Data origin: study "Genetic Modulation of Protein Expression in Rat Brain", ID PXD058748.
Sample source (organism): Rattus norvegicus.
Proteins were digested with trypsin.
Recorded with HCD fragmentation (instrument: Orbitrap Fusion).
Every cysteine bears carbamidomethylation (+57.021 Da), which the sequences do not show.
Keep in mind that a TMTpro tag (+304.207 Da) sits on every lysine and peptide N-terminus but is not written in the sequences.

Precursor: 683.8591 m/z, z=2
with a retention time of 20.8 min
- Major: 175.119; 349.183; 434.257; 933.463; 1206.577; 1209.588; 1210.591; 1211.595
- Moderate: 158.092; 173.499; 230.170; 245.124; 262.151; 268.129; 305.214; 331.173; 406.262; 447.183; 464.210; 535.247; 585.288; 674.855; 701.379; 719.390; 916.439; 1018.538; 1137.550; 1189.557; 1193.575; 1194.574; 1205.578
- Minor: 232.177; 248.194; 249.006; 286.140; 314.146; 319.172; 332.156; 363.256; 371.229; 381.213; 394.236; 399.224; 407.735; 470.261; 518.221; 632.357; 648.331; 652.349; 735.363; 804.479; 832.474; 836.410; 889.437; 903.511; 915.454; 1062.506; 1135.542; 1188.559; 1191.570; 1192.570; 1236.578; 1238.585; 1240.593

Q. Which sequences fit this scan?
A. EPTSIADSSR (0.99)

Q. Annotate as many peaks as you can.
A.
349.18,y3
933.46,y9
434.26,b1
175.12,y1
406.26,a1
719.39,b4
1018.54,b7
305.21,whole tag
674.86,prec-H2O(2+)
158.09,y1-NH3
701.38,b4-H2O
535.25,y5
331.17,y3-H2O
245.12,y2-NH3
585.29,int. PTSIAD
262.15,y2
464.21,y4
268.13,y5(2+)
916.44,y9-NH3
447.18,y4-NH3
632.36,b3
332.16,y3-NH3
735.36,y7
915.45,y9-H2O
832.47,b5
286.14,int. PTS
399.22,int. PTSI
648.33,y6
903.51,b6
804.48,a5
518.22,y5-NH3
470.26,int. PTSIA
836.41,y8

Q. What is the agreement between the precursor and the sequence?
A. The m/z should be 683.8603 in theory, so the error is -1.8 ppm.